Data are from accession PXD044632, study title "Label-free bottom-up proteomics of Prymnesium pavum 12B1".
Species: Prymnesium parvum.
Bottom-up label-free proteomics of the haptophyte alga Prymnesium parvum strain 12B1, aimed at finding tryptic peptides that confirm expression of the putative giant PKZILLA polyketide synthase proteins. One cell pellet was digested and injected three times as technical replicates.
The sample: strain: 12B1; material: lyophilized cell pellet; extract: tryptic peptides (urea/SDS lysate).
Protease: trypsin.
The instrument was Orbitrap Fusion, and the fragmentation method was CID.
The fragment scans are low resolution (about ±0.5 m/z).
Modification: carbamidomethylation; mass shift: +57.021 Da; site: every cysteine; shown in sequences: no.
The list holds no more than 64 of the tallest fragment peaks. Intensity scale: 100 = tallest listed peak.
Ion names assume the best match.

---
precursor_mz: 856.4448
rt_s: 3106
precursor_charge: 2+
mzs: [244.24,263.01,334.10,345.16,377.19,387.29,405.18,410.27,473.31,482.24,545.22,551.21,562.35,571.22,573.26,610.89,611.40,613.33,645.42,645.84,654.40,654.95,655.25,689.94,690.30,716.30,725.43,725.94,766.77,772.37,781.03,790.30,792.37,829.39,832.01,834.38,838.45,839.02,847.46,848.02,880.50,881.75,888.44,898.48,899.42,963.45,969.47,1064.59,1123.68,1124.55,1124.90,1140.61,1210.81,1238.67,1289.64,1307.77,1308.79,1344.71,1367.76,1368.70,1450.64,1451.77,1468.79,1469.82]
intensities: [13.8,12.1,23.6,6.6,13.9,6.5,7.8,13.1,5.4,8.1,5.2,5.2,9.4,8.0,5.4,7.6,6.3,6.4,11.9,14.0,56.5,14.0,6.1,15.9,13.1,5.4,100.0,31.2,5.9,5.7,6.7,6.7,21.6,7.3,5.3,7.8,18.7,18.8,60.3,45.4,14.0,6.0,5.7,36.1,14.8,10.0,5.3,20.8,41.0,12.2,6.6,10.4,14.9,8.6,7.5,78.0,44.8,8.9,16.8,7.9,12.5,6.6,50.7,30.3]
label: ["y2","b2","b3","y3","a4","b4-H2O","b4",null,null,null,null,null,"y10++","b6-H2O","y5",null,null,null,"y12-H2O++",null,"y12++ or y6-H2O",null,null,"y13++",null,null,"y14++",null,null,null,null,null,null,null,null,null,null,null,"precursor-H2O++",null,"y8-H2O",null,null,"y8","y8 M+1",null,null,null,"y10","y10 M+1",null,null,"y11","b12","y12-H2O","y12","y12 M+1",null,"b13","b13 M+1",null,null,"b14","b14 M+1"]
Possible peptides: {"FDAAPSPKPEVVETPK": 0.99}
Chemical formula: C78H122N18O25
Monoisotopic mass: 1710.8829 Da
Error: -4.6 ppm
Explained intensity: 66%
Cleavages seen: 10 of 15
From protein: TolA protein (AB1Y20_022937, A0AB34JES2)
Location: 357-372
Species: Prymnesium parvum
Residues the ladder does not order: F1-D2, P7-K8, P9-V11, P15-K16